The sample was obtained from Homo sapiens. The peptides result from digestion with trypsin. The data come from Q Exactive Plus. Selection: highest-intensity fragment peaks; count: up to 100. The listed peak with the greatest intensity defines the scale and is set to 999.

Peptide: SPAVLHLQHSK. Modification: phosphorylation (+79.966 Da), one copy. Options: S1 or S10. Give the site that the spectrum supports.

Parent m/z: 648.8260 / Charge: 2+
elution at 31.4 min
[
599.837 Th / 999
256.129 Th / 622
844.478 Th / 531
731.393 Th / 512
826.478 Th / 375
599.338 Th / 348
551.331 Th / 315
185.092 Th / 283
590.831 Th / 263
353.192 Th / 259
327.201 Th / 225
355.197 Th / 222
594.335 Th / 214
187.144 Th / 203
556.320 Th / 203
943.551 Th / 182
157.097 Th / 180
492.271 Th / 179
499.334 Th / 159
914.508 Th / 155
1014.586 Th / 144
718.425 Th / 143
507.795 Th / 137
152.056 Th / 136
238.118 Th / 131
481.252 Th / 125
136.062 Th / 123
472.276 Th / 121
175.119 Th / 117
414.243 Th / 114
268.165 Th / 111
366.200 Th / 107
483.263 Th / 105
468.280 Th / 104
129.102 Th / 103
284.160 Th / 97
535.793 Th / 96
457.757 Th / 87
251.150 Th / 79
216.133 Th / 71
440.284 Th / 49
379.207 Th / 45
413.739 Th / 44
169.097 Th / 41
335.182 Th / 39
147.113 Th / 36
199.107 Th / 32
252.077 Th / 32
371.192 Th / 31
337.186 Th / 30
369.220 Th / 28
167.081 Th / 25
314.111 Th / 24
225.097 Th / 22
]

A modification at S10 accounts for b_2+ at 185.092, b_3+ at 256.129 and b_4+ at 355.197, whereas one at S1 does not. The modification is on S10: SPAVLHLQHS[+79.9663]K.

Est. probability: 99%
Interpreted peaks: 599.837 = p-H3PO4++ | 256.129 = b_3+ | 844.478 = y_7-H3PO4+ | 731.393 = y_6-H3PO4+ | 185.092 = b_2+ | 353.192 = y_3-H3PO4+ | 327.201 = a_4+ | 355.197 = b_4+ | 594.335 = y_5-H3PO4+ | 556.320 = y_10-H3PO4++ | 943.551 = y_8-H3PO4+ | 157.097 = a_2+ | 492.271 = b_9++ | 1014.586 = y_9-H3PO4+ | 718.425 = b_7+ | 507.795 = y_9-H3PO4++ | 238.118 = b_3-H2O+ | 481.252 = y_4-H3PO4+ | 472.276 = y_8-H3PO4++ | 268.165 = int PAV | 366.200 = y_6-H3PO4++ | 483.263 = b_9-H2O++ | 468.280 = b_5+ | 129.102 = y_1-H2O+ | 251.150 = int LH | 216.133 = y_2-H3PO4+ | 440.284 = a_5+ | 379.207 = int HLQ | 169.097 = int PA | 147.113 = y_1+ | 337.186 = b_4-H2O+ | 167.081 = b_2-H2O+ | 314.111 = y_2+